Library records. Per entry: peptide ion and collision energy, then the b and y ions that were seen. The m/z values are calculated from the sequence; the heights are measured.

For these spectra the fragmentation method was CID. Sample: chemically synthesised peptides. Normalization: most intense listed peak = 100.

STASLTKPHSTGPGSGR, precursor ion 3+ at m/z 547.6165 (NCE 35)
175.119 1 y1
188.601 1 y4^2+
189.087 5 b2
232.140 1 y2
237.127 1 y5^2+
260.124 2 b3
265.638 1 y6^2+
316.162 1 y7^2+
319.172 1 y3
345.195 1 b7^2+
347.156 4 b4
359.678 2 y8^2+
376.194 2 y4
393.721 1 b8^2+
428.207 3 y9^2+
460.240 5 b5
462.251 7 b9^2+
473.247 21 y5
476.733 16 y10^2+
505.767 9 b10^2+
530.268 46 y6
540.781 15 y11^2+
556.291 1 b11^2+
561.288 3 b6
584.801 5 b12^2+
591.305 52 y12^2+
631.316 12 y7
633.328 1 b13^2+
647.847 36 y13^2+
661.839 1 b14^2+
689.383 2 b7
691.363 79 y14^2+
705.355 3 b15^2+
718.348 34 y8
726.881 100 y15^2+
733.865 2 b16^2+
777.405 2 y16^2+
786.436 1 b8
855.407 2 y9
923.495 3 b9
952.460 9 y10
1010.527 1 b10
1080.554 1 y11
1111.574 1 b11
1168.596 1 b12
1181.602 1 y12

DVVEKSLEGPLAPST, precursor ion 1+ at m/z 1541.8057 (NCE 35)
443.214 1 b4
488.271 1 y5
571.309 3 b5
585.324 1 y6
642.346 7 y7
658.341 3 b6
771.388 5 y8
771.425 5 b7
884.472 1 y9
900.467 19 b8
957.489 6 b9
971.504 5 y10
1054.542 1 b10
1099.599 5 y11
1167.626 8 b11
1228.642 2 y12
1238.663 100 b12
1327.710 2 y13
1335.715 2 b13
1422.747 9 b14
1426.779 6 y14

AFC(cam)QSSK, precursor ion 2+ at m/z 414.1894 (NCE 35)
147.113 2 y1
219.113 33 b2
225.121 1 y4^2+
234.145 5 y2
305.137 12 y5^2+
321.177 7 y3
378.671 34 y6^2+
379.143 34 b3
449.235 15 y4
507.202 2 b4
594.234 2 b5
609.266 100 y5
681.266 2 b6
756.334 2 y6

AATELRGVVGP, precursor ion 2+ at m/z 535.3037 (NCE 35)
173.092 37 y2
244.129 2 b3
272.160 28 y3
349.221 1 y7^2+
350.193 1 b7^2+
371.229 1 y4
373.172 3 b4
399.727 2 b8^2+
428.250 11 y5
449.261 6 b9^2+
464.267 29 y9^2+
477.772 28 b10^2+
486.256 7 b5
584.352 8 y6
642.357 16 b6
697.436 7 y7
699.378 3 b7
798.447 59 b8
826.478 3 y8
897.515 100 b9
927.526 3 y9
954.537 25 b10

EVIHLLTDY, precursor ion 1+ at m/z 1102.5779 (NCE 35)
342.202 1 b3
398.156 1 y3
479.261 28 b4
511.240 1 y4
592.345 79 b5
624.324 2 y5
705.429 77 b6
761.383 36 y6
806.477 34 b7
874.467 14 y7
921.504 100 b8
973.535 2 y8

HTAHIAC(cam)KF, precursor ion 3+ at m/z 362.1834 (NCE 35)
120.061 38 b2^2+
166.086 30 y1
224.109 37 b4^2+
239.114 11 b2
263.128 2 y4^2+
280.651 29 b5^2+
294.181 8 y2
310.151 7 b3
316.169 17 b6^2+
319.670 58 y5^2+
388.200 9 y6^2+
396.185 12 b7^2+
423.718 9 y7^2+
447.210 100 b4
454.212 29 y3
460.232 67 b8^2+
474.242 21 y8^2+
525.249 78 y4
560.294 3 b5
631.331 7 b6
638.333 17 y5
775.392 1 y6
791.362 4 b7

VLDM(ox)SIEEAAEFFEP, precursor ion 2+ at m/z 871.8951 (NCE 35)
328.187 2 b3
392.182 5 y3
475.222 3 b4
539.250 15 y4
562.254 7 b5
668.293 32 y5
675.338 44 b6
739.330 25 y6
804.381 27 b7
810.367 17 y7
933.423 18 b8
939.409 11 y8
1004.461 37 b9
1068.452 11 y9
1075.498 100 b10
1181.536 3 y10
1204.540 73 b11
1268.568 3 y11
1351.609 45 b12
1498.677 58 b13
1627.720 50 b14

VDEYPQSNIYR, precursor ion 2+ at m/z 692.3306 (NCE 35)
215.103 5 b2
338.182 7 y2
344.145 13 b3
439.230 10 y7^2+
451.266 3 y3
507.209 25 b4
520.762 9 y8^2+
565.309 3 y4
585.283 4 y9^2+
604.261 1 b5
642.796 1 y10^2+
652.341 7 y5
732.320 3 b6
780.400 3 y6
819.352 1 b7
877.453 100 y7
933.395 1 b8
1040.516 10 y8
1046.479 4 b9
1169.559 2 y9
1209.542 2 b10
1284.585 1 y10

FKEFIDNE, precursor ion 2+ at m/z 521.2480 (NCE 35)
148.060 1 y1
262.103 8 y2
276.171 15 b2
333.186 1 b5^2+
377.130 54 y3
390.700 1 b6^2+
405.213 6 b3
447.714 10 y7^2+
447.721 10 b7^2+
490.214 29 y4
552.282 16 b4
637.283 7 y5
665.366 100 b5
766.325 21 y6
780.393 19 b6
894.420 23 y7
894.436 23 b7

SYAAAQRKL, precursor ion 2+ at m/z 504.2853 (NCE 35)
251.103 41 b2
260.197 4 y2
272.682 1 y4^2+
308.200 5 y5^2+
322.140 42 b3
343.719 16 y6^2+
374.690 1 b7^2+
379.238 100 y7^2+
393.177 11 b4
416.298 12 y3
438.738 10 b8^2+
460.769 13 y8^2+
464.214 7 b5
544.357 27 y4
592.273 1 b6
615.394 53 y5
686.431 47 y6
748.374 9 b7
757.468 57 y7
876.469 3 b8
920.531 1 y8

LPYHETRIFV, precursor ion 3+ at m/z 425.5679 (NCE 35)
211.144 1 b2
256.137 1 b4^2+
265.155 1 y2
318.197 1 y5^2+
320.658 1 b5^2+
371.182 1 b6^2+
374.207 1 b3
378.239 1 y3
449.233 1 b7^2+
451.248 3 y7^2+
505.775 1 b8^2+
511.266 1 b4
579.309 5 b9^2+
581.306 100 y9^2+
635.388 1 y5
640.309 1 b5
741.357 1 b6
764.430 1 y6
897.458 1 b7
901.489 1 y7
1010.542 1 b8
1064.552 1 y8